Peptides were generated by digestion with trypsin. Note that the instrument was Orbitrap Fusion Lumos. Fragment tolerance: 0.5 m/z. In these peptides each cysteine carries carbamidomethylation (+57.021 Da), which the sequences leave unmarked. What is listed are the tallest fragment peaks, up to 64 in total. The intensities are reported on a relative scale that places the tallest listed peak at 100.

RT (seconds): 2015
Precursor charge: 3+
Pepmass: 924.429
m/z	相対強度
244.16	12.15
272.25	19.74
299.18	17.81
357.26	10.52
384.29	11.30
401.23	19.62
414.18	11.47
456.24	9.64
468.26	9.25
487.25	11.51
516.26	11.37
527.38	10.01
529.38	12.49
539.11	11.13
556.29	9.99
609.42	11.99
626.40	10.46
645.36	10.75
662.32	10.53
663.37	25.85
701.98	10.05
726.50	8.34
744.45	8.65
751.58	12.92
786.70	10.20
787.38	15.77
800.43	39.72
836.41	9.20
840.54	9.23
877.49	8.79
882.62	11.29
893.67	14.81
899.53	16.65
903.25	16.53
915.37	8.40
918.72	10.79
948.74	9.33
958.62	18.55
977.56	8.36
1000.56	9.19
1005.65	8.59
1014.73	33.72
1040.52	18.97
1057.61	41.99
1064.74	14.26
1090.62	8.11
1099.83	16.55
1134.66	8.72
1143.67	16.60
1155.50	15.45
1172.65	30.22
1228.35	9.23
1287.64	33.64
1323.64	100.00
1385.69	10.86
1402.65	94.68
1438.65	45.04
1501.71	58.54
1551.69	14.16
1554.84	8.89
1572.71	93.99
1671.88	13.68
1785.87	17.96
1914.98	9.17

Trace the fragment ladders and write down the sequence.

The neutral mass is 2770.265 Da for the 3+ precursor at m/z 924.429.

y-ion ladder, read starting at the C-terminus, from H2O plus a proton (19.018):
y2 272.25: +253.23 = a gap that could be P + R
y3 401.23: +128.98 = E
y4 516.26: +115.03 = D
y5 663.37: +147.11 = F
y6 800.43: +137.06 = H
y7 899.53: +99.10 = V
y8 1000.56: +101.03 = T
y9 1057.61: +57.05 = G
y10 1172.65: +115.04 = D
y11 1287.64: +114.99 = D
y12 1402.65: +115.01 = D
y13 1501.71: +99.06 = V
y14 1572.71: +71.00 = A
y15 1671.88: +99.17 = V
y16 1785.87: +113.99 = N
y17 1914.98: +129.11 = E
End of the y ladder to MH+: 856.29 = an unresolved gap

b series, read from the N-terminus, beginning at a proton (1.007):
b? 244.16: +243.15 = a gap that could be D + K/Q, or E + N, or G + W, or R + S
b? 487.25: +243.09 = a gap that could be D + K/Q, or E + N, or G + W, or R + S
b? 645.36: +158.11 = a gap that could be A + S, or G + T
b? 744.45: +99.09 = V

Between the cleavages of b 744.45 and y 1914.98, by the precursor mass: 112.85 = L/I

Partial sequence: [243.15][243.09][158.11]VLENVAVDDDGTVHFDE[253.23]. Mass does not tell L from I, so L stands for either.

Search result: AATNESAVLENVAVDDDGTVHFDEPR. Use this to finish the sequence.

- AAT: calculated 243.122, observed 243.15
- NE: calculated 243.086, observed 243.09
- SA: calculated 158.069, observed 158.11
- PR: calculated 253.154, observed 253.23
Calculated mass 2770.268 Da; observed 2770.265 Da.

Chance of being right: 0.99
Assigned peaks: 244.16 (b3) | 272.25 (y2) | 384.29 (y3-NH3) | 401.23 (y3) | 487.25 (b5) | 516.26 (y4) | 529.38 (y9++) | 556.29 (b6-H2O) | 645.36 (b7) | 663.37 (y5) | 701.98 (y12++) | 726.50 (b8-H2O) | 744.45 (b8) | 751.58 (y13++) | 800.43 (y6) | 836.41 (y15++) | 840.54 (b9-NH3) | 877.49 (b18-H2O++ or y24+++) | 893.67 (y16++) | 899.53 (y7) | 918.72 (precursor-H2O+++) | 977.56 (b20-H2O++) | 1000.56 (y8) | 1005.65 (y18-H2O++) | 1014.73 (y18++) | 1040.52 (y9-NH3) | 1057.61 (y9) | 1090.62 (y20-H2O++) | 1099.83 (y20++) | 1155.50 (y10-NH3) | 1172.65 (y10) | 1287.64 (y11) | 1385.69 (y12-NH3) | 1402.65 (y12) | 1501.71 (y13) | 1572.71 (y14) | 1671.88 (y15) | 1785.87 (y16) | 1914.98 (y17)